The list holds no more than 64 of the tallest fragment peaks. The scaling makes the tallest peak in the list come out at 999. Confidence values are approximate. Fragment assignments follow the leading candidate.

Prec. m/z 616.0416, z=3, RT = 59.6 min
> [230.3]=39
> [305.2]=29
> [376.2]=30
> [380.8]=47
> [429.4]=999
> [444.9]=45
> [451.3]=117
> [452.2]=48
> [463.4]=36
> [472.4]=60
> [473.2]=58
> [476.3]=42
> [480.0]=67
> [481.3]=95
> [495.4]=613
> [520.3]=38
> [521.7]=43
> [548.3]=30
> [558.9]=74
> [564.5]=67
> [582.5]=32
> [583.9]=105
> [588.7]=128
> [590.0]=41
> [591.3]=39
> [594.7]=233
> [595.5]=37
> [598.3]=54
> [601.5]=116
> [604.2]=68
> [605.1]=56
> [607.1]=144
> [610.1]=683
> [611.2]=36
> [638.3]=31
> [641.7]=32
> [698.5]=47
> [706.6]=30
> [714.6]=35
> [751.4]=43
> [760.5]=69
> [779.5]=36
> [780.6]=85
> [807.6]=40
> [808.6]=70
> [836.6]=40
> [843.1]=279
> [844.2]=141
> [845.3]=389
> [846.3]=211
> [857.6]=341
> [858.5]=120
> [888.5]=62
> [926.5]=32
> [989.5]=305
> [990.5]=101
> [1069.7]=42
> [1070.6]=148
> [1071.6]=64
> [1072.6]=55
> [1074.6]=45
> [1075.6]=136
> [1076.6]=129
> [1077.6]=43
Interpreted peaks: [(451.3, "y1 +K[TMTpro]"), (564.5, "y2 +L"), (760.5, "y4 +PV"), (857.6, "y5 +P"), (429.4, "y5(2+)"), (751.4, "b4"), (888.5, "b5 +H"), (444.9, "b5(2+)"), (989.5, "b6 +T"), (495.4, "b6(2+)"), (698.5, "b10(2+)"), (610.1, "prec-H2O(3+)"), (452.2, "y1+i"), (858.5, "y5+i"), (990.5, "b6+i")]
Top candidate: [TMTpro]-SLVM[Oxidation]HTPPVLK[TMTpro] - secure, 99%
Modifications: a TMTpro tag on the N-terminus, oxidation on M4 and a TMTpro tag on K11
Chemical formula: C72[13C]14H146N16[15N]4O21S
Calculated mass: 1845.1043 Da
Precursor error: -0.7 ppm
Intensity explained: 48%
Backbone bonds with an ion: 6 of 10
Source protein: Proliferation marker protein Ki-67 (MKI67, P46013)
Organism: Homo sapiens
Measured neutral mass: 1845.103 Da
Order not fixed by the main ion series: S1-M4, P8-V9

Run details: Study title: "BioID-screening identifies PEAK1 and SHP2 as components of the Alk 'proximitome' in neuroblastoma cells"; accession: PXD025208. Sample from Homo sapiens. Conditions of this sample: strain: neuroblastoma cell line expressing inducible ALK-BirA*; material: cells; extract: streptavidin pull-down of biotinylated proteins. Digestion of the proteins employed trypsin. Spectra were acquired by CID fragmentation; the instrument was Orbitrap Fusion Lumos. MS2 resolution: low (0.5 m/z tolerance).